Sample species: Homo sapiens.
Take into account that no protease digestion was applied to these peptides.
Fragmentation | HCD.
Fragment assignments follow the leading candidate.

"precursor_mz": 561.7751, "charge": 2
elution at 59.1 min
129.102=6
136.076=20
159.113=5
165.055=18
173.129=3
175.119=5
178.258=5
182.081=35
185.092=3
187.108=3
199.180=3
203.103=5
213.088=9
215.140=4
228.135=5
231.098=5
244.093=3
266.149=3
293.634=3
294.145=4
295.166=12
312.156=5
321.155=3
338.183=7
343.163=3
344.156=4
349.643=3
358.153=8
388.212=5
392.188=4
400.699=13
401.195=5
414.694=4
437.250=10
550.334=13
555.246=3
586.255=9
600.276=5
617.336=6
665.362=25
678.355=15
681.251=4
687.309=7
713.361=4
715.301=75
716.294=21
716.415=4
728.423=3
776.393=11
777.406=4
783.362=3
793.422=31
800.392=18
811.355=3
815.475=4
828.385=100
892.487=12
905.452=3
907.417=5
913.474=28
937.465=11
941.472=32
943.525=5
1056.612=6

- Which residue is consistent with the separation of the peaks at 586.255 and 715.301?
  The residue mass of glutamate (E) is 129.043, which matches the gap of 129.046.

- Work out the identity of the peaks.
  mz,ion
182.081,y1
295.166,y2
665.362,y5
586.255,b5
293.634,b5(2+)
715.301,b6
358.153,b6(2+)
828.385,b7
414.694,b7(2+)
941.472,b8
349.643,b6-NH3(2+)
811.355,b7-NH3
687.309,a6
800.392,a7
913.474,a8
136.076,Imm-Y

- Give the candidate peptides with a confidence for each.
    DERGQELIY (firm, 99%)
Looks chimeric with: ETVQDIVYR, 2+, precursor 561.79. Ions: y1 175.119, b2 231.098, y2 338.183, y3 437.250, y4 550.334, y6 793.422, y7 892.487